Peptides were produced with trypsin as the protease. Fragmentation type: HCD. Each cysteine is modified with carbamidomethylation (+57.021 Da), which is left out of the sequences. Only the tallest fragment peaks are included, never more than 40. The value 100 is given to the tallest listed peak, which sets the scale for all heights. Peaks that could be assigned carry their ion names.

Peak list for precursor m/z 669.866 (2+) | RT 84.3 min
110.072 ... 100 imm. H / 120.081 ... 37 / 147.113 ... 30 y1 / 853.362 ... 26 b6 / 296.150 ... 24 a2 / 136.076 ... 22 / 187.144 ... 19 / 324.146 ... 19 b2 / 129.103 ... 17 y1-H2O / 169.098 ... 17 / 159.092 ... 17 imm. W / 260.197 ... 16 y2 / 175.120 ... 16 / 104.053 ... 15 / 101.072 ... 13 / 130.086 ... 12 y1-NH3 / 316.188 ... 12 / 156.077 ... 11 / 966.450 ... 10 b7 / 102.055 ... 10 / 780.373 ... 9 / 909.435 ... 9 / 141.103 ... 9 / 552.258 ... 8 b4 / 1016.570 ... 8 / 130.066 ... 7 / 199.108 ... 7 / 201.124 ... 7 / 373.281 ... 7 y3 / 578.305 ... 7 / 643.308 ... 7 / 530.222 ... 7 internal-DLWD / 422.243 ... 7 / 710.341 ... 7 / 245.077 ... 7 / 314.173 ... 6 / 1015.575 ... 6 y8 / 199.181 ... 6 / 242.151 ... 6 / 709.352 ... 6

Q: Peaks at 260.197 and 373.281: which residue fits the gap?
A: Gap of 113.084 observed, consistent with residue mass 113.084 for leucine or isoleucine (L/I).

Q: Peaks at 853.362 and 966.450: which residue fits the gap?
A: Observed 113.088, residue mass 113.084, matched to leucine or isoleucine (L/I).

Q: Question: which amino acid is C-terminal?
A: Lysine, K.

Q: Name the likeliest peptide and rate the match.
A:
1. HWDLWDILLK, firm

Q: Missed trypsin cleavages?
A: It has none.